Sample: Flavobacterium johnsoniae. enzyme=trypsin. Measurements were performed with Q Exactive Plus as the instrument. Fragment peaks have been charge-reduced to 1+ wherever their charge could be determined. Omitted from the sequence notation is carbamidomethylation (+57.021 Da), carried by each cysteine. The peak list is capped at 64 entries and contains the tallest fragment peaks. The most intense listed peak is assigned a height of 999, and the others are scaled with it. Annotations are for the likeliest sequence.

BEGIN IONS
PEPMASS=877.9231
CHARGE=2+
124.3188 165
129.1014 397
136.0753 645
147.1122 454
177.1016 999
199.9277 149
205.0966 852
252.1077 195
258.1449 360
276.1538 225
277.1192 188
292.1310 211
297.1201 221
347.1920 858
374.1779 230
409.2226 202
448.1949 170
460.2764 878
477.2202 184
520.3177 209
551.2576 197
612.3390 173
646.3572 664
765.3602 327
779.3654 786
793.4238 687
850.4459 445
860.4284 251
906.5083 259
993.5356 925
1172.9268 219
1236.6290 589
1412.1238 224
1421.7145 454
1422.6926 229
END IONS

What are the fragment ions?
y1 at 147.1122; y2 at 276.1538; y3 at 347.1920; y4 at 460.2764; y5 at 646.3572; y6 at 793.4238; y7 at 906.5083; y8 at 993.5356; y10 at 1236.6290; y12 at 1421.7145; b2 at 205.0966; y1-H2O at 129.1014; y2-H2O at 258.1449; a2 at 177.1016; FE internal at 277.1192

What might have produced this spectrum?
- GFEGQDQSIFWLAEK - 0.99

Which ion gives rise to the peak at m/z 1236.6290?
The identity of the m/z 1236.6290 peak is y10: the last 10 residues (DQSIFWLAEK), charge 1+.

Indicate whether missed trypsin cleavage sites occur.
None were missed.

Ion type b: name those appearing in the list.
b2.